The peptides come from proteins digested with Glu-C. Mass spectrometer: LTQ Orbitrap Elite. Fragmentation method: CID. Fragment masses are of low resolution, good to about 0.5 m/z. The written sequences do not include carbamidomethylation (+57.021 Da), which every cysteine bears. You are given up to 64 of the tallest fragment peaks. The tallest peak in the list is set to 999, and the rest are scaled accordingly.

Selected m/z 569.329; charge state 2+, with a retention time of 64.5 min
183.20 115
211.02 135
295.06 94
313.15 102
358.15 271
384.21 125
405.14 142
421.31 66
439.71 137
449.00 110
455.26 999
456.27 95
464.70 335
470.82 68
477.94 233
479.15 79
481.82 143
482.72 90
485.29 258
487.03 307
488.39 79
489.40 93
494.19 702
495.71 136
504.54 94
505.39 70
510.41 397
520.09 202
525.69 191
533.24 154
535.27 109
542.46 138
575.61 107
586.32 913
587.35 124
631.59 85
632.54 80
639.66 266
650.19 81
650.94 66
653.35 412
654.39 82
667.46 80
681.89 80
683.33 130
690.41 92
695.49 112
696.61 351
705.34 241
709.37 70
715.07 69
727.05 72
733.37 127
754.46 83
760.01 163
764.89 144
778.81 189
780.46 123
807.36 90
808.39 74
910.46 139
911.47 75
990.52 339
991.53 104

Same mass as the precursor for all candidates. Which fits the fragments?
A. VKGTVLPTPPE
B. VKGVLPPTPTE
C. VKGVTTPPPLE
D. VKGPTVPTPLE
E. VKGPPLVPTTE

Final answer: C, VKGVTTPPPLE. Looking at matched b and y ions, we get 7 for A, 6 for B, 14 for C, 7 for D and 5 for E.

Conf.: 99%
Fragment annotation: y4 (455.26), b6 (586.32), y6 (653.35), b10 (990.52), y3 (358.15), b5 (485.29), y9 (910.46), b7 (683.33), b4 (384.21), b6 isotope (587.35), b8 (780.46), b10 isotope (991.53), y4 isotope (456.27), y7 (754.46), y6 isotope (654.39), y9 isotope (911.47)